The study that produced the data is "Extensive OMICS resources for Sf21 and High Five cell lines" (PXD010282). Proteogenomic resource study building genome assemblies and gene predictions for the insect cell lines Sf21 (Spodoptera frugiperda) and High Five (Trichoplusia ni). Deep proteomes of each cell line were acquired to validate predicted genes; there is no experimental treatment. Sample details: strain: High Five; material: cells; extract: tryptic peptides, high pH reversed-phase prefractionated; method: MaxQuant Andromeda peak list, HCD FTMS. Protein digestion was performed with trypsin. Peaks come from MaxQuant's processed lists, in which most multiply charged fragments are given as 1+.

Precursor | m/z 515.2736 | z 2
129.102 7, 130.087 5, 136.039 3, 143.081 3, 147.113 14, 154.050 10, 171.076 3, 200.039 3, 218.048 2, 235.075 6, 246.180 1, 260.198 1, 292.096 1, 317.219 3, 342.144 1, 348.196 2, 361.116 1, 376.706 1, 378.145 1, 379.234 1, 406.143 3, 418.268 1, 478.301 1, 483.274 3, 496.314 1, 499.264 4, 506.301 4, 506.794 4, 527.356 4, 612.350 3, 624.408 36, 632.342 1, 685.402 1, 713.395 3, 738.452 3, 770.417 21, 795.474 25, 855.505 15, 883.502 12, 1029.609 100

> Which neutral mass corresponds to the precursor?
It comes to 1028.533 Da, via (m/z − 1.00728) × 2.

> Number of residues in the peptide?
It contains 10 residues.

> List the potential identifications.
SM[+15.9949]GNPPALVK
Est. probability: 0.99
Runners-up: nothing close

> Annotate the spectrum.
147.113 = y1 | 246.180 = y2 | 527.356 = y5 | 624.408 = y6 | 738.452 = y7 | 795.474 = y8 | 235.075 = b2 | 292.096 = b3 | 406.143 = b4 | 129.102 = y1-H2O | 130.087 = y1-NH3 | 171.076 = b2-CH4SO | 342.144 = b4-CH4SO | 378.145 = a4 | 483.274 = p-CH4SO²⁺ | 379.234 = int. PPAL | 478.301 = int. PPALV